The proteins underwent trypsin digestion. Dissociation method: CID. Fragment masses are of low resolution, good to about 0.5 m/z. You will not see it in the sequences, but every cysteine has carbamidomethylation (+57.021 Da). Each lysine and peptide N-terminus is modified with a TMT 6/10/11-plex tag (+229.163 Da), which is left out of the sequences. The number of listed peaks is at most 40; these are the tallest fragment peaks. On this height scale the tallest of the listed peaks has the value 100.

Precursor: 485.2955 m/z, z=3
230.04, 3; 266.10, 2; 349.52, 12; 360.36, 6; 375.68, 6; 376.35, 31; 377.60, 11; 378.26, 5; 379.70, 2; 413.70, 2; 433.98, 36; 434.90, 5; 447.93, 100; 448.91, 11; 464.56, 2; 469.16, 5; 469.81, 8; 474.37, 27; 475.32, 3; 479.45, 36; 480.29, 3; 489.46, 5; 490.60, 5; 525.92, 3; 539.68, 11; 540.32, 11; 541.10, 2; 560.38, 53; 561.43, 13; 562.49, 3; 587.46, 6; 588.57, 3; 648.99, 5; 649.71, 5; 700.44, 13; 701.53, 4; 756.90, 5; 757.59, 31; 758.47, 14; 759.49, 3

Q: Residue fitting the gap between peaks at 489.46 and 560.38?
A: Difference 70.92, in line with alanine (A) (residue mass 71.04).

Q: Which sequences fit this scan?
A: EDLLGHALK [very strong]

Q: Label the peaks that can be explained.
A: {"349.52": "y4++", "376.35": "y1", "377.60": "y5++", "447.93": "b6++", "474.37": "b2", "475.32": "b2 isotope", "479.45": "prec-H2O+++", "489.46": "y2", "539.68": "y8-H2O++ or b8++", "560.38": "y3", "561.43": "y3 isotope", "587.46": "b3", "700.44": "b4", "701.53": "b4 isotope", "757.59": "b5", "758.47": "b5 isotope"}